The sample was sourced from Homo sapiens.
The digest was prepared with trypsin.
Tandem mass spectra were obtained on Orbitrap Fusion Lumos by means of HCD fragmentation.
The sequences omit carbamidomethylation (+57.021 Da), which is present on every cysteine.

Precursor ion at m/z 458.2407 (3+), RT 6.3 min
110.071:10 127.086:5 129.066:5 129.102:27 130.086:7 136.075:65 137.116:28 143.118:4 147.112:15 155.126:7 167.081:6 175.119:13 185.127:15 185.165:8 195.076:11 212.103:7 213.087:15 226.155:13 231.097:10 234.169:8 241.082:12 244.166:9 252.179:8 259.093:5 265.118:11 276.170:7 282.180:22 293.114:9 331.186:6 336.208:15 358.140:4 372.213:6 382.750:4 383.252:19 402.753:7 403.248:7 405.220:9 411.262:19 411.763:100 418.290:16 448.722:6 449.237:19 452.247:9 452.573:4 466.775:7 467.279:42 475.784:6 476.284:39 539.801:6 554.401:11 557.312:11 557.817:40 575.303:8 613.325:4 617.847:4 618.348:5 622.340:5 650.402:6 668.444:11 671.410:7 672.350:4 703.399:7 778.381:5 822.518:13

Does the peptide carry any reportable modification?
Yes. What should be reported: a heavy SILAC label on K8, a heavy SILAC label on K9 and a heavy SILAC label on R11.

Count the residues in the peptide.
Length: 11 residues.

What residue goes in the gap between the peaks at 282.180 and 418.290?
For a gap of 136.110, the match is lysine (K) with a heavy SILAC label, with residue mass 136.109.

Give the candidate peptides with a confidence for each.
EEYEGPNK[Label:13C(6)15N(2)]K[Label:13C(6)15N(2)]PR[Label:13C(6)15N(4)], firm, 99%

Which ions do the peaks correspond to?
411.76 = y7(2+), 136.08 = immonium Y, 467.28 = y8-18(2+), 557.82 = y9(2+), 476.28 = y8(2+), 282.18 = y2, 383.25 = y6(2+), 418.29 = y3, 185.13 = y1, 822.52 = y7, 241.08 = b2-18, 668.44 = y5, 554.40 = y4, 265.12 = int EY-28, 231.10 = a2, 293.11 = int EY, 234.17 = int K[Label:13C(6)15N(2)]P, 403.25 = y7-17(2+), 212.10 = int PN, 372.21 = y9(3+), 259.09 = b2, 622.34 = y10(2+)